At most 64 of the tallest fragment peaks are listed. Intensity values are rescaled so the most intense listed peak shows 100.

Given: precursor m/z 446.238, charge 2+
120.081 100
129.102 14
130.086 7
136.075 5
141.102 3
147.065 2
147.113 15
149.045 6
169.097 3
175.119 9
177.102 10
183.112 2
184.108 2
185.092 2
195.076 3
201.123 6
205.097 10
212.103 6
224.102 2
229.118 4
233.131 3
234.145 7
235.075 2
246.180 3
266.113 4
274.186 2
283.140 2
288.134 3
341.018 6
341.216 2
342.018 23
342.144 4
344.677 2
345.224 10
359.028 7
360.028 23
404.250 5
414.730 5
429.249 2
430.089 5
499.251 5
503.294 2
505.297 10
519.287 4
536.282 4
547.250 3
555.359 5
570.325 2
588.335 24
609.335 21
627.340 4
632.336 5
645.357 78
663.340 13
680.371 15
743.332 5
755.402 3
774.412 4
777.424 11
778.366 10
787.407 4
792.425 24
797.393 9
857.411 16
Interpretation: NPAYTAVR (98%)
Modified residues: none; Chemical formula: C39H62N12O12; Calculated mass: 890.4610 Da; Intensity explained: 18%; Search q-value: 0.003; Neutral mass: 890.461 Da; Order not fixed by the main ion series: Y4-T5
Fragment ions:
120.081 100 ?
129.102 14 ?
130.086 7 ?
136.075 5 immonium Y
141.102 3 ?
147.065 2 ?
147.113 15 ?
149.045 6 ?
169.097 3 ?
175.119 9 y1
177.102 10 ?
183.112 2 ?
184.108 2 a2
185.092 2 ?
195.076 3 b2-NH3
201.123 6 ?
205.097 10 ?
212.103 6 b2
224.102 2 ?
229.118 4 ?
233.131 3 ?
234.145 7 ?
235.075 2 ?
246.180 3 ?
266.113 4 b3-NH3
274.186 2 y2
283.140 2 b3
288.134 3 ?
341.018 6 ?
341.216 2 ?
342.018 23 ?
342.144 4 ?
344.677 2 ?
345.224 10 y3
359.028 7 ?
360.028 23 ?
404.250 5 ?
414.730 5 ?
429.249 2 y4-NH3
430.089 5 ?
499.251 5 ?
503.294 2 ?
505.297 10 ?
519.287 4 ?
536.282 4 ?
547.250 3 b5
555.359 5 ?
570.325 2 ?
588.335 24 ?
609.335 21 y5
627.340 4 ?
632.336 5 ?
645.357 78 ?
663.340 13 y6-NH3
680.371 15 y6
743.332 5 ?
755.402 3 ?
774.412 4 ?
777.424 11 y7
778.366 10 ?
787.407 4 ?
792.425 24 ?
797.393 9 ?
857.411 16 ?

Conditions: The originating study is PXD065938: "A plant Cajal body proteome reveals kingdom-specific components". Species of origin: Nicotiana benthamiana. Sample details: material: leaf nuclear fractions and isolated Cajal bodies; extract: fluorescence-activated sorted nuclei and particles, crosslink reversed; method: label-free, Orbitrap Exploris 480, top20 HCD; pooled peak list. Protein digestion was performed with trypsin. The software merged each recognised isotope cluster into one peak at charge 1.